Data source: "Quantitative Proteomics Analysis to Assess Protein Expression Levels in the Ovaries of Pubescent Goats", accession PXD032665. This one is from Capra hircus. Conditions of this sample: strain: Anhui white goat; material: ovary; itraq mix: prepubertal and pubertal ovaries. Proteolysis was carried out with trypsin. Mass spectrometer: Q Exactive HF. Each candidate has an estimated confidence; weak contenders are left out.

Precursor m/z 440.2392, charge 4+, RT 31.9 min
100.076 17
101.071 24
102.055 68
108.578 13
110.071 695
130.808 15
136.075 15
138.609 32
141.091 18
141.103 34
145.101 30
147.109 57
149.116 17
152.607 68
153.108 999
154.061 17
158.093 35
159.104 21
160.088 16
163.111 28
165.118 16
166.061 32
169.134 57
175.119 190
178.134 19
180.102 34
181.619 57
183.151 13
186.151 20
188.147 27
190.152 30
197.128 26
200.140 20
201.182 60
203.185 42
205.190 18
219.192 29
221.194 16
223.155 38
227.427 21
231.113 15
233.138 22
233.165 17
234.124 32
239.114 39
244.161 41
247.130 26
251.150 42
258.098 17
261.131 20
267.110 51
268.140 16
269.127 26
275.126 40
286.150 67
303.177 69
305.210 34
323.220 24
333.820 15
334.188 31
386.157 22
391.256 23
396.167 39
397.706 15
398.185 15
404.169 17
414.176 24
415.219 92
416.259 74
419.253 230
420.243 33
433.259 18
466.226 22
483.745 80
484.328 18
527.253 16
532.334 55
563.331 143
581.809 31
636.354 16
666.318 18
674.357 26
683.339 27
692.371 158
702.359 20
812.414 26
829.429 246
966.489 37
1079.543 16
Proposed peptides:
1. [iTRAQ8plex]-NLM[Oxidation]LHHEFLQR [secure]
Modified residues: an iTRAQ 8-plex tag on the N-terminus and oxidation on M3 | Chemical formula: C71[13C]7H124N23[15N]O20S | Monoisotopic mass: 1756.9350 Da | Precursor mass error: -4.1 ppm | Explained intensity: 53% | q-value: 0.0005 | Residues whose order the peaks leave open: M3-L4
Fragment matches:
y(1)	175.119
y(2)	303.177
y(3)	416.259
y(4)	563.331
y(5)	692.371
y(6)	829.429
y(6)(2+)	415.219
y(7)	966.489
y(7)(2+)	483.745
b(1)	419.253
b(2)	532.334
y(1)-NH3	158.093
y(2)-NH3	286.150
y(5)-H2O	674.357
y(6)-NH3	812.414
a(1)	391.256
internal LH-CO	223.155
internal HE-CO	239.114
internal HH-CO	247.130
internal LH	251.150
internal HE	267.110
internal HH	275.126
internal HHE-H2O	386.157
internal HEF-H2O	396.167
internal M[Oxidation]LH	398.185
internal HHE	404.169
internal HEF	414.176
Imm-Q	101.071
Imm-E	102.055
Imm-H	110.071
whole tag	305.210